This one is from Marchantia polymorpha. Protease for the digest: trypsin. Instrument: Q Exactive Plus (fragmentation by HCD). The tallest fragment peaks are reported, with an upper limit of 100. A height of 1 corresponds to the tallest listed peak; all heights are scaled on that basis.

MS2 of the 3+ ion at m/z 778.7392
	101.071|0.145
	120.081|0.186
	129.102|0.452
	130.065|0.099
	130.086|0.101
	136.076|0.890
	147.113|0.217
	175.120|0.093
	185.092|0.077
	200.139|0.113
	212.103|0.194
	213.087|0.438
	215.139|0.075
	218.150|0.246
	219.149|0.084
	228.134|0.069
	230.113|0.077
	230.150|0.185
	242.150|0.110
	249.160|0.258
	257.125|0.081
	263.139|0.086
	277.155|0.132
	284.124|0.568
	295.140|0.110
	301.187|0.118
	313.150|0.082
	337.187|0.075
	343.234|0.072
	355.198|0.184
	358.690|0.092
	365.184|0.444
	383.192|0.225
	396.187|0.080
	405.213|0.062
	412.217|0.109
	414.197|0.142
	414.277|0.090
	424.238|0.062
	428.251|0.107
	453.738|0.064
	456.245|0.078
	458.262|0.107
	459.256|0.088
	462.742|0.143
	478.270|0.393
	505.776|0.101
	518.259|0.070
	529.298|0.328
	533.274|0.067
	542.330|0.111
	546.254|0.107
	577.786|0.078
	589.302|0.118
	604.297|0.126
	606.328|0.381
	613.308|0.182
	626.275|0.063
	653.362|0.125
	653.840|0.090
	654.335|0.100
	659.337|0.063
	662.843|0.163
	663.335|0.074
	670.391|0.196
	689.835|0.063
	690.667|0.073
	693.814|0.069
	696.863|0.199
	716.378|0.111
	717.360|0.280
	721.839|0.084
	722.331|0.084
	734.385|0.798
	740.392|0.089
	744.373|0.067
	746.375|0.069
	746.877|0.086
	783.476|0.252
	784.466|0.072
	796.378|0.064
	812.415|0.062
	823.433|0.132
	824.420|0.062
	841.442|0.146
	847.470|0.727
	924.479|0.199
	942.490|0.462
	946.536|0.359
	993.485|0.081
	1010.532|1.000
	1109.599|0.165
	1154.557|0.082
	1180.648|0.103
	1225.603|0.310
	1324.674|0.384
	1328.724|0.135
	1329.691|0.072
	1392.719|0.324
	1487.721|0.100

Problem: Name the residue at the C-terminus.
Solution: Lysine, symbol K.

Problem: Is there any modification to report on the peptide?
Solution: Yes, the peptide carries oxidation on M19.

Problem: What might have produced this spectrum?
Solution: TKLDAPNTTPDAVYLQQLM(ox)AK (99%)

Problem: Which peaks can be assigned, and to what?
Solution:
y1: 147.113
y2: 218.150
y3: 365.184
y4: 478.270
y5: 606.328
y6: 734.385
y7: 847.470
y7^2: 424.238
y8: 1010.532
y9: 1109.599
y10: 1180.648
y12: 1392.719
y12^2: 696.863
b2: 230.150
b3: 343.234
b4: 458.262
b5: 529.298
b7: 740.392
b8: 841.442
b9: 942.490
b11^2: 577.786
b12: 1225.603
b12^2: 613.308
b13: 1324.674
b13^2: 662.843
b14^2: 744.373
y1-H2O: 129.102
y1-NH3: 130.086
y2-H2O: 200.139
y3-CH4SO: 301.187
y5-CH4SO: 542.330
y5-NH3: 589.302
y6-CH4SO: 670.391
y6-NH3: 717.360
y7-CH4SO: 783.476
y8-CH4SO: 946.536
y12-CH4SO: 1328.724
b8-H2O: 823.433
b8-NH3: 824.420
b8-H2O^2: 412.217
b9-H2O: 924.479
b9-H2O^2: 462.742
b12-H2O^2: 604.297
b13-H2O^2: 653.840
int(PD-CO): 185.092
int(PN): 212.103
int(PD): 213.087
int(LQ): 242.150
int(YL-CO): 249.160
int(QQ): 257.125
int(VY): 263.139
int(YL): 277.155
int(DAP): 284.124
int(PNT-H2O): 295.140
int(PNT): 313.150
int(PDAV): 383.192
int(YLQ): 405.213
int(PNTT): 414.197
int(KLDA): 428.251
int(YLQQ): 533.274
int(PDAVY): 546.254
int(PNTTPD): 626.275
int(PDAVYL): 659.337
Q immonium: 101.071
Y immonium: 136.076